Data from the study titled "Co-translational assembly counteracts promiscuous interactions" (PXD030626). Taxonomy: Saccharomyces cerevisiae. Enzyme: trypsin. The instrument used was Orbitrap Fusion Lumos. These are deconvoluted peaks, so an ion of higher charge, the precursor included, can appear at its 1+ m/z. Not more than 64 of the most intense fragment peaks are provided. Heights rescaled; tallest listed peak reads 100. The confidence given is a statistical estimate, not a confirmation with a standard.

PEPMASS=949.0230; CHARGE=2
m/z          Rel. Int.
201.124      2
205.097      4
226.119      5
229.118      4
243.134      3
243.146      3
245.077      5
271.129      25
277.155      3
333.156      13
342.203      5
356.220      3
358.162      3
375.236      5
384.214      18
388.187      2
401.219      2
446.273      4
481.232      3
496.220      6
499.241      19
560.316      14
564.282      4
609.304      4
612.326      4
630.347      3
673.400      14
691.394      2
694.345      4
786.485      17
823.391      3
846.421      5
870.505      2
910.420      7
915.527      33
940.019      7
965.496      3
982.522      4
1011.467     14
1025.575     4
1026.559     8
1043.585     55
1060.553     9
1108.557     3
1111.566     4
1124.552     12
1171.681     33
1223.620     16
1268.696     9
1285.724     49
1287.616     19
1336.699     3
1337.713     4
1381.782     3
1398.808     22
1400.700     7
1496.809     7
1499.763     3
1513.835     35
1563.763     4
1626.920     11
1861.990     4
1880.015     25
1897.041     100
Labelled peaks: 375.24 y3 +SIR, 446.27 y4 +A, 560.32 y5 +N, 673.40 y6 +I, 786.49 y7 +L, 915.53 y8 +E, 1043.59 y9 +Q, 1171.68 y10 +K, 1285.72 y11 +N, 1398.81 y12 +L, 1513.84 y13 +D, 1626.92 y14 +L, 870.51 y15++ +I, 271.13 b2 +[Formyl]-EI, 384.21 b3 +L, 499.24 b4 +D, 612.33 b5 +L, 982.52 b8 +NKQ, 1111.57 b9 +E, 1025.58 y9-H2O, 1026.56 y9-NH3, 1268.70 y11-NH3, 1381.78 y12-NH3, 691.39 y12-NH3++, 1496.81 y13-NH3, 481.23 b4-H2O, 965.50 b8-NH3, 243.13 a2, 356.22 a3, 940.02 prec-H2O++, 1897.04 prec, 201.12 internal-SI, 229.12 internal-LD, 243.15 internal-NK, 342.20 internal-ILD
Best match: [Formyl]-EILDLNKQELINASIR
Probability: 90%
Mods: formylation on the N-terminus; Chemical formula: C82H141N23O28; Error: -0.1 ppm; Share of listed intensity explained: 73%; Bond coverage: 13 of 15; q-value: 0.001; Organism: Saccharomyces cerevisiae; Measured neutral mass: 1896.031 Da